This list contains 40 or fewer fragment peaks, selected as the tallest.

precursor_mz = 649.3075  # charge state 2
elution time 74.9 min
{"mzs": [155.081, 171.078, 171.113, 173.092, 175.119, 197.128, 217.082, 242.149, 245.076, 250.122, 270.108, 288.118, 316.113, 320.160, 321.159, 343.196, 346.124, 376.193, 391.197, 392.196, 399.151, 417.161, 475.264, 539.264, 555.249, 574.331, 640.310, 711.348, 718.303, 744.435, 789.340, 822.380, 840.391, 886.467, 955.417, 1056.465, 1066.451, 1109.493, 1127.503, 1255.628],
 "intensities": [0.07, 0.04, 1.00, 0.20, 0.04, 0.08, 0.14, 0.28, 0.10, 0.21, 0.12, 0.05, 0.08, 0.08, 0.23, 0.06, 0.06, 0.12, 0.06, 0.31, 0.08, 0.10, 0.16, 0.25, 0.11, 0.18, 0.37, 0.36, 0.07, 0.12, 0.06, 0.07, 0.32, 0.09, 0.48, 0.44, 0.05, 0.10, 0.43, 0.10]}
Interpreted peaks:
  171.113 b2
  955.417 y9
  1056.465 y10
  1127.503 y11
  640.310 y6
  711.348 y7
  840.391 y8
  392.196 y4
  242.149 b3
  539.264 y5
  321.159 y3
  250.122 y2
  173.092 int AT
  217.082 int TD
  270.108 int ATD-H2O
  555.249 y11-H2O++
  245.076 int DE
  1109.493 y11-H2O
  417.161 int ATDE
  316.113 int DEA
  320.160 int ATF
  155.081 int AT-H2O
  822.380 y8-H2O
  391.197 int ATFA
  343.196 b4
  346.124 int TDE
  288.118 int ATD
Top candidate: GIATDEATFAACK, almost certain
Modified residues: none
Chemical formula: C55H88N14O20S
Precursor error: -1.2 ppm
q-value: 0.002
Neutral mass: 1296.600 Da
Residues the ladder does not order: G1-I2, C12-K13

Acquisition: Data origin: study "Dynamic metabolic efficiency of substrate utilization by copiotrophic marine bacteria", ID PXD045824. Species listed for the study: Alteromonas macleodii and Ruegeria pomeroyi DSS-3. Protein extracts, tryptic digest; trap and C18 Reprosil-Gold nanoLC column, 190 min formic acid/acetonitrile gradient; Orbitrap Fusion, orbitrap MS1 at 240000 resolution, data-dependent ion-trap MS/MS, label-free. The sample: strain: DSS-3; material: cells; medium: acetate. The protease used was trypsin. The instrument used was Orbitrap Fusion.